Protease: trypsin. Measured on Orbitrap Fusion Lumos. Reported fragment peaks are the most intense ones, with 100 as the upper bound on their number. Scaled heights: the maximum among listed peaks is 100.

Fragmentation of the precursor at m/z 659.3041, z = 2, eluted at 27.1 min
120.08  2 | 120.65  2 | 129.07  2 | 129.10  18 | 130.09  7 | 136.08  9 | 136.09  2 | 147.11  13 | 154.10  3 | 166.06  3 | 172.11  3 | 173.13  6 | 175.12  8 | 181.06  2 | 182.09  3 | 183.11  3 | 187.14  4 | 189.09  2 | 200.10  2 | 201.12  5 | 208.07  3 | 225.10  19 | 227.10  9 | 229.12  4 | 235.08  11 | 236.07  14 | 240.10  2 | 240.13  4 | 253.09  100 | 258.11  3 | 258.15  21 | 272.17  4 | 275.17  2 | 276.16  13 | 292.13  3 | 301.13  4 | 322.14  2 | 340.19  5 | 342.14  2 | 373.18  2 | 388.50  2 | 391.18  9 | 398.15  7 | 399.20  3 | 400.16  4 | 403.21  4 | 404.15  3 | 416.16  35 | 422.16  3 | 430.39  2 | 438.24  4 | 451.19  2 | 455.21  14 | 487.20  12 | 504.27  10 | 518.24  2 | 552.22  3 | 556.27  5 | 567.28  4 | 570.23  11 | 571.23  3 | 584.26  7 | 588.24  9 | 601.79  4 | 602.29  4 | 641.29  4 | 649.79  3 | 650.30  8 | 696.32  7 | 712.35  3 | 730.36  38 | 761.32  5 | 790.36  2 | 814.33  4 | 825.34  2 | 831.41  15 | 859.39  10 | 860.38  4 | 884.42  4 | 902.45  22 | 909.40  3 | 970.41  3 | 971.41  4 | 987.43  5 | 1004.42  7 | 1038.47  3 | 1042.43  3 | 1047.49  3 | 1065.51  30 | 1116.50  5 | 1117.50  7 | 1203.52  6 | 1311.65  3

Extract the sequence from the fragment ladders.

The neutral mass calculated from the precursor m/z 659.3041 and charge 2+ is 1316.594 Da.

The y-ion series, read from the C-terminus, with a start of 19.018 (water plus a proton):
y1 147.11: +128.09 = K
y2 276.16: +129.05 = E
y3 391.18: +115.02 = a gap consistent with D
y4 504.27: +113.09 = L/I
y6 730.36: +226.09 = a mass that would fit E + P
y7 831.41: +101.05 = T
y8 902.45: +71.04 = A
y9 1065.51: +163.06 = Y
How far from the last y ion to MH+? 252.09 = a mass that would fit D + H

b-ion ladder, read starting at the N-terminus, from a single proton (1.007):
b2 253.09: +252.08 = a mass that would fit D + H
b3 416.16: +163.07 = Y
b4 487.20: +71.04 = A
b5 588.24: +101.04 = T
b7 814.33: +226.09 = a mass that would fit E + P

That gives <gap 252.08>YAT<gap 226.09>L<gap 115.02>EK; these steps do not settle the rest. L is written for L/I.

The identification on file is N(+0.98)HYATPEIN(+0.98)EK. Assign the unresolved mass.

- N(+0.98)H: calculated 252.086, observed 252.08
- PE: calculated 226.095, observed 226.09
- N(+0.98): calculated 115.027, observed 115.02
The peptide's calculated mass is 1316.588 Da.

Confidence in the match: 0.99
Peaks accounted for: y1 147.11 | y2 276.16 | y3 391.18 | y4 504.27 | y6 730.36 | y7 831.41 | y8 902.45 | y9 1065.51 | y10^2 601.79 | b2 253.09 | b3 416.16 | b4 487.20 | b5 588.24 | b7 814.33 | y1-H2O 129.10 | y1-NH3 130.09 | y2-H2O 258.15 | y6-H2O 712.35 | y9-H2O 1047.49 | b2-H2O 235.08 | b2-NH3 236.07 | b3-H2O 398.15 | b5-H2O 570.23 | b8-H2O 909.40 | b8-H2O^2 455.21 | a2 225.10 | precursor-H2O^2 650.30 | internal-IN(+0.98)-CO 201.12 | internal-PE 227.10 | internal-IN(+0.98) 229.12 | internal-HY 301.13 | internal-PEI 340.19 | internal-PEIN(+0.98)E 584.26 | imm Y 136.08 | y10^2 13C 602.29